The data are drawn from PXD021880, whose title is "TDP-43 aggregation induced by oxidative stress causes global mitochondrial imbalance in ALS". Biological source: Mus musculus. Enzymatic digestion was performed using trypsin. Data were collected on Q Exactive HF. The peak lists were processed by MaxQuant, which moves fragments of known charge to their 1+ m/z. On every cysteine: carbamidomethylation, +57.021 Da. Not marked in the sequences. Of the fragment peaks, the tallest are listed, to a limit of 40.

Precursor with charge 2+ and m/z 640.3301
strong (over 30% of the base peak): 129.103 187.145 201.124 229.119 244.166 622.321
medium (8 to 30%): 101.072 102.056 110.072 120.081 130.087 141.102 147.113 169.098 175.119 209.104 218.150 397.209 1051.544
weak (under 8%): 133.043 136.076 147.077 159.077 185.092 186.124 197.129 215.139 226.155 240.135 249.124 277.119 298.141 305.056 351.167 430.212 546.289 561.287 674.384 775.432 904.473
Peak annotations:
* 147.113 = y1 +K
* 218.150 = y2 +A
* 546.289 = y5 +EQA
* 674.384 = y6 +K
* 775.432 = y7 +T
* 904.473 = y8 +E
* 1051.544 = y9 +F
* 229.119 = b2 +VE
* 129.103 = y1-H2O
* 130.087 = y1-NH3
* 201.124 = a2
* 101.072 = Imm-Q
* 102.056 = Imm-E
* 120.081 = Imm-F
Potential peptides:
1. VEFETKEQAAK, secure
PTMs: none
Elemental formula: C56H90N14O20
Error: +0.1 ppm
Observed mass: 1278.646 Da
Specificity: one end was not made by the enzyme
Stretches of unproven order: V1-E2, E7-A9